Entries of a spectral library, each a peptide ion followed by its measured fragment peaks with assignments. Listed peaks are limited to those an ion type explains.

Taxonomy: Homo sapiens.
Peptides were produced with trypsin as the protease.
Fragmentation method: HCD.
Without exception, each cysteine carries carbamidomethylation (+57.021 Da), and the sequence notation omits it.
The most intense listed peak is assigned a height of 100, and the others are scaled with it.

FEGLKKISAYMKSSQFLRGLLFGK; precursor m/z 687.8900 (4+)
120.082	95	immonium F
129.103	100	y1-H2O
130.087	10	y1-NH3
136.077	30	immonium Y
147.113	18	y1
186.124	6	y2-H2O
204.136	32	y2
249.124	63	a2
277.119	29	b2
334.141	30	b3
351.203	19	y3
537.971	5	y14^3
618.860	8	y22^4
634.389	7	y6
676.889	43	y12^2
677.391	49	y12^2+i
683.391	7	p-H2O^4
698.883	8	b12^2
699.390	9	b12^2+i
725.406	7	y19^3
740.939	52	y13^2
768.108	8	y20^3
806.457	10	y14^2
824.817	39	y22^3
974.578	8	b9
1087.596	9	y19^2
1199.662	17	b21^2
1352.788	10	y12
Estimated confidence: confident

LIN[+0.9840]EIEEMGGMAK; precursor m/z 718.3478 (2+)
102.056	6	immonium E
104.054	3	immonium M
129.103	28	y1-H2O
130.087	16	y1-NH3
147.114	23	y1
199.182	100	a2
200.139	4	y2-H2O
201.124	7	y2-NH3
218.151	6	y2
227.177	16	b2
358.162	12	internal-IN[+0.9840]E
372.179	4	internal-EIE
406.214	5	y4
443.251	3	a4
463.236	13	y5
471.251	4	b4
594.276	10	y6
661.805	3	y12^2
662.306	3	y12^2+i
723.320	10	y7
852.362	18	y8
965.449	15	y9
1094.482	3	y10
1192.499	3	y11-NH3
1209.519	31	y11
Estimated confidence: confident

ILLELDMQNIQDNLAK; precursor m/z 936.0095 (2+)
101.072	5	immonium Q
102.057	2	immonium E
104.054	5	immonium M
129.103	19	y1-H2O
130.087	12	y1-NH3
147.114	22	y1
199.182	64	a2
200.141	6	y2-H2O
201.125	4	y2-NH3
215.140	16	internal-LE-CO
218.151	19	y2
225.125	3	internal-LE-H2O
227.177	100	b2
228.136	5	internal-NI
229.120	4	internal-LD
243.112	2	internal-QN
243.135	39	internal-LE
260.108	4	internal-MQ
331.236	6	y3
338.208	3	internal-LLE-H2O
340.152	4	internal-ELD-H2O
340.262	21	b3
343.162	3	internal-DNL
356.221	37	internal-LLE
358.162	5	internal-ELD
360.160	3	internal-LDM
441.311	10	a4
445.280	14	y4
451.292	3	b4-H2O
469.306	24	b4
471.251	8	internal-LELD
488.219	2	internal-LDMQ
489.206	3	internal-ELDM
560.307	15	y5
670.350	4	y6-H2O
671.339	10	y6-NH3
688.366	22	y6
697.423	5	b6
801.453	12	y7
915.493	25	y8
1026.533	11	y9-NH3
1043.554	10	y9
1174.590	13	y10
1175.596	15	y10+i
1272.599	3	y11-NH3
1289.623	19	y11
1290.624	20	y11+i
1402.709	9	y12
1403.721	12	y12+i
1531.756	5	y13
1532.755	8	y13+i
Estimated confidence: confident

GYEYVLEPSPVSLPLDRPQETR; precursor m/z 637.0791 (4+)
136.076	80	immonium Y
175.119	5	y1
185.164	12	internal-VL-CO
193.097	100	a2
213.159	7	internal-VL
215.138	5	internal-LE-CO
221.092	29	b2
225.123	2	internal-LE-H2O
227.103	2	internal-EP
235.144	16	internal-YV-CO
243.133	8	internal-LE
263.138	11	internal-YV
265.118	14	internal-YE-CO
275.102	5	internal-YE-H2O
276.167	26	y2
293.113	14	internal-YE
326.172	1	internal-PLD
342.203	1	internal-VLE
350.135	8	b3
374.169	8	internal-EYV-H2O
376.222	2	internal-YVL
392.181	4	internal-EYV
393.714	12	y6^2
451.231	1	y7^2
547.778	1	y9-NH3^2
556.296	21	y9^2
612.829	2	y10^2
630.323	6	y5
656.351	23	y11^2
705.888	7	y12^2
754.418	4	y13^2
769.400	2	y6-NH3
786.415	9	y6
788.924	9	y14-H2O^2
797.929	5	y14^2
837.450	30	y15-H2O^2
846.458	20	y15^2
901.973	4	y16-H2O^2
958.514	6	y17-H2O^2
959.019	9	y17-NH3^2
967.514	5	y17^2
1094.557	5	y9-NH3
Estimated confidence: confident